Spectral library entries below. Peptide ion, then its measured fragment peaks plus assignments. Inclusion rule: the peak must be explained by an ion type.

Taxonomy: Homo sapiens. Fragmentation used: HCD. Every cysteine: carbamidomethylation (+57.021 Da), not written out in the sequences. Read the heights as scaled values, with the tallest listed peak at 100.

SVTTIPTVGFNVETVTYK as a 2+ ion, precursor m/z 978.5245
120.081 23 immonium F
129.103 25 y1-H2O
130.087 11 y1-NH3
136.076 15 immonium Y
147.113 15 y1
159.113 26 a2
171.113 14 int. PT-CO
181.097 8 int. PT-H2O
185.092 22 int. TT-H2O
187.108 56 b2
187.144 7 int. TI-CO
197.129 5 int. TI-H2O
199.108 10 int. PT
201.124 8 int. VT
203.103 6 int. TT
211.143 5 int. IP
215.139 5 int. TI
270.146 13 b3-H2O
280.165 9 int. PTV-H2O
288.155 8 b3
298.175 12 int. PTV
310.178 7 y2
371.193 89 b4-H2O
389.205 13 b4
411.224 10 y3
484.278 23 b5-H2O
510.292 3 y4
611.346 9 y5
616.307 7 int. PTVGFN
727.880 14 y13 2+
740.390 12 y6
839.445 6 y7
953.503 9 y8
1157.590 26 y10
1256.657 10 y11
1357.690 6 y12
1436.741 9 y13-H2O
1437.707 6 y13-NH3
1454.756 100 y13
Certainty: firm, 99%

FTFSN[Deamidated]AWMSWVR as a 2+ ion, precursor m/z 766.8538
120.081 100 immonium F
158.094 1 y1-NH3
159.091 11 immonium W
175.119 14 y1
207.113 5 int. FS-CO
217.097 3 int. FS-H2O
221.128 43 a2
231.113 24 b2-H2O
235.107 6 int. FS
249.123 23 b2
257.161 2 y2-NH3
258.125 1 int. AW
274.186 6 y2
332.123 4 int. FSN[Deamidated]-H2O
336.154 2 int. TFS
350.134 6 int. FSN[Deamidated]
378.181 10 b3-H2O
421.171 2 int. FSN[Deamidated]A
443.238 1 y3-NH3
451.182 1 int. TFSN[Deamidated]
460.266 7 y3
465.215 1 b4-H2O
547.297 20 y4
678.338 28 y5
864.417 39 y6
917.441 1 y7-H2O
935.454 32 y7
1050.480 24 y8
1119.498 2 y9-H2O
1137.512 38 y9
1284.584 34 y10
1385.632 5 y11
Certainty: firm, 99%

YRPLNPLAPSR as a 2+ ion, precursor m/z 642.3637
112.088 4 immonium R-NH3
136.076 12 immonium Y
157.097 2 int. PS-CO
158.093 4 y1-NH3
175.119 20 y1
183.149 11 int. PL-CO
185.091 3 int. PS
211.144 10 int. PL
245.125 5 y2-NH3
282.181 1 int. PLA
303.145 100 b2-NH3
320.172 35 b2
320.691 1 y6 2+
322.680 1 b5 2+
325.187 18 int. PLN
342.177 19 y3-NH3
359.204 13 y3
371.204 5 b6 2+
396.225 1 int. NPLA
400.196 1 b3-NH3
413.215 4 y4-NH3
422.237 1 int. PLNP
430.241 5 y4
482.782 7 y9 2+
513.282 2 b4-NH3
530.307 1 b4
543.328 2 y5
552.323 2 y10-NH3 2+
560.834 2 y10 2+
606.359 5 int. PLNPLA
616.360 1 a5
622.368 2 y6-H2O
633.362 8 parent-H2O 2+
640.377 36 y6
644.351 18 b5
737.395 5 y7-NH3
754.422 13 y7
826.493 6 a7
854.489 6 b7
867.502 4 y8
897.532 14 a8
925.526 18 b8
926.531 19 b8 isotope
947.534 2 y9-NH3
964.558 88 y9
1081.612 7 a10
1091.606 2 b10-H2O
1109.616 2 b10
Certainty: firm, 99%

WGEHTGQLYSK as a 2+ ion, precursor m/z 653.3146
101.072 9 immonium Q
101.108 6 immonium K
102.055 11 immonium E
110.072 62 immonium H
129.102 88 y1-H2O
130.087 40 y1-NH3
136.076 100 immonium Y
147.113 65 y1
159.092 66 immonium W
186.088 6 int. GQ
216.135 24 y2-H2O
221.104 7 int. HT-H2O
234.145 98 y2
239.115 10 int. HT
244.108 14 b2
249.098 5 int. EH-H2O
249.158 6 int. LY-CO
267.109 11 int. EH
277.153 5 int. LY
287.135 10 int. TGQ
299.171 12 int. GQL
324.130 9 int. GEH
373.152 7 b3
397.209 35 y3
424.197 7 int. HTGQ
458.239 17 y8-H2O 2+
467.245 21 y8 2+
482.217 12 a4
510.210 13 b4
510.293 13 y4
522.756 6 y9-H2O 2+
551.268 8 y10-H2O 2+
560.276 11 y10 2+
611.257 11 b5
644.308 9 parent-H2O 2+
644.803 19 parent-NH3 2+
668.282 9 b6
695.373 25 y6
768.341 5 a7
778.332 10 b7-H2O
779.312 29 b7-NH3
796.337 15 b7
796.423 24 y7
881.425 10 a8
891.411 9 b8-H2O
892.395 26 b8-NH3
909.424 32 b8
933.476 19 y8
1055.464 8 b9-NH3
1072.493 13 b9
1119.539 12 y10
Certainty: firm, 99%

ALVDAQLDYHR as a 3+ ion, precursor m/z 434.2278
157.133 100 a2
175.119 40 y1
185.128 78 b2
286.140 6 int. VDA
312.178 30 y2
315.129 14 int. DAQ
407.204 12 y6-H2O 2+
407.697 25 y6-NH3 2+
451.727 7 y7 2+
475.240 52 y3
509.244 9 y8 2+
558.776 11 y9 2+
590.266 67 y4
703.352 85 y5
831.410 25 y6
902.445 27 y7
1017.473 33 y8
Certainty: firm, 99%

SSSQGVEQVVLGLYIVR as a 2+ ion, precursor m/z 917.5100
175.119 12 y1
274.189 10 y2
387.273 19 y3
550.338 39 y4
663.420 12 y5
720.440 100 y6
833.522 46 y7
932.596 63 y8
1288.756 33 y11
1289.768 40 y11 isotope
Certainty: firm, 99%